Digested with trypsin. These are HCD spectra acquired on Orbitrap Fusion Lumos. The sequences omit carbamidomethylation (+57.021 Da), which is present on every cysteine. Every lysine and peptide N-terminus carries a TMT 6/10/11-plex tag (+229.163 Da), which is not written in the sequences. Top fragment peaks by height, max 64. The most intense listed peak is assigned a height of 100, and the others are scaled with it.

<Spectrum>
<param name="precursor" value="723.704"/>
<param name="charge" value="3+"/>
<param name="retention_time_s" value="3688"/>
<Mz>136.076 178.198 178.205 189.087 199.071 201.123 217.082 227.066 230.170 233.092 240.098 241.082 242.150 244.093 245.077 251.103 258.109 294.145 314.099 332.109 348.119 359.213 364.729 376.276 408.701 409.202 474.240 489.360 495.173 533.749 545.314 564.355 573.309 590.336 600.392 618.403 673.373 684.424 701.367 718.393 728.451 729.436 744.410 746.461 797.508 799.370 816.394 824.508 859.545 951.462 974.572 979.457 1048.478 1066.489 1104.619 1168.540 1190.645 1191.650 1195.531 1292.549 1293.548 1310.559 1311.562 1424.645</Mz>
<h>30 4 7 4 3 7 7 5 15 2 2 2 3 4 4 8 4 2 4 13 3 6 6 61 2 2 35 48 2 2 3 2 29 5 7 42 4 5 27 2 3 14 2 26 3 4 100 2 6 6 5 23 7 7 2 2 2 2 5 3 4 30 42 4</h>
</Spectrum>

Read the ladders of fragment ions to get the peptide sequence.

Precursor: m/z 723.704; charge: 3+; neutral mass: 2168.090 Da.

With water plus a proton (19.018) as the starting point, the y ladder from the C-terminus reads:
y1 376.276: +357.258 = K(+229.16)
y2 489.360: +113.084 = L/I
y3 618.403: +129.043 = E
y4 746.461: +128.058 = Q
y5 859.545: +113.084 = L/I
y6 974.572: +115.027 = D
y8 1190.645: +216.073 = a gap that could be D + T, or E + S
Between the last y ion and the whole peptide (MH+): 978.45 = a gap (residues unknown)

The b ladder begins at 1.007 (a proton) and is read from the N-terminus:
b1 359.213: +358.206 = E with the terminal +229.16
b2 474.240: +115.027 = D
b3 573.309: +99.069 = V
b4 701.367: +128.058 = Q
b5 816.394: +115.027 = D
b6 979.457: +163.063 = Y
b7 1066.489: +87.032 = S
b8 1195.531: +129.042 = E
b9 1310.559: +115.028 = D

EDVQDYSEDLQEIK is the matched peptide, and its calculated mass is 2168.089 Da. Telling L from I takes more than these masses.

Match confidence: high
Marked peaks: 136.08 imm(Y), 189.09 SE-28 internal, 199.07 SE-18 internal, 217.08 SE internal, 227.07 ED-18 internal, 230.17 tag ion, 233.09 YS-18 internal, 240.10 QE-18 internal, 242.15 LQ internal, 244.09 QD internal, 245.08 ED internal, 251.10 YS internal, 258.11 QE internal, 314.10 SED-18 internal, 332.11 SED internal, 359.21 b1, 364.73 y4-18^2, 376.28 y1, 474.24 b2, 489.36 y2, 495.17 DYSE internal, 545.31 a3, 573.31 b3, 600.39 y3-18, 618.40 y3, 673.37 a4, 701.37 b4, 728.45 y4-18, 729.44 y4-17, 746.46 y4, 799.37 b5-17, 816.39 b5, 859.55 y5, 951.46 a6, 974.57 y6, 979.46 b6, 1048.48 b7-18, 1066.49 b7, 1190.65 y8, 1191.65 y8 iso1, 1195.53 b8, 1292.55 b9-18, 1293.55 b9-18 iso1, 1310.56 b9, 1311.56 b9 iso1